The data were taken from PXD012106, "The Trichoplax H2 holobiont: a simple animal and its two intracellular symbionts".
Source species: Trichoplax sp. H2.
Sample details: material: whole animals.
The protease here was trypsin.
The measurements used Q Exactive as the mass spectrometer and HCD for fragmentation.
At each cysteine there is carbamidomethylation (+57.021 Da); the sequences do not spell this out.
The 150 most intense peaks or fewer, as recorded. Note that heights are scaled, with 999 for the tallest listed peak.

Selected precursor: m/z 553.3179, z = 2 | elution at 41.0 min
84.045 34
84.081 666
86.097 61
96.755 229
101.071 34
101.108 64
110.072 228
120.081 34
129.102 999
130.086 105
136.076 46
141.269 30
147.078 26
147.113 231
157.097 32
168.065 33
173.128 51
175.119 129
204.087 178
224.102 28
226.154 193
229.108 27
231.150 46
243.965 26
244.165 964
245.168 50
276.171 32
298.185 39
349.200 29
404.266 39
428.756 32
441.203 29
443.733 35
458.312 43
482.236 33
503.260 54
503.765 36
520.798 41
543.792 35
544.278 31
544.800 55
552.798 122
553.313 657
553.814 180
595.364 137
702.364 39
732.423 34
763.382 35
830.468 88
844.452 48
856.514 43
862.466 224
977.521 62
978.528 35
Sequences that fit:
  KFKEETVPK - secure
Molecular formula: C51H84N12O15; Monoisotopic mass: 1104.6179 Da; Error: +3.0 ppm; Matched intensity: 70%; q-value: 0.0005; Protein: glutathione transferase (TRIADDRAFT_63522, B3RM22); Observed mass: 1104.621 Da
Fragment ions: y1-18 129.102, y2 244.165, imm K-17 84.081, prec^2 553.313, y1 147.113, b7 862.466, y2-18 226.154, prec^2 13C 553.814, y1-17 130.086, y7 830.468, a1 101.108, y8 977.521, prec-17^2 544.800, y2 13C 245.168, b7-18 844.452, y6 702.364, b3 404.266, y8 13C 978.528, imm E-18 84.045, imm F 120.081, b2 276.171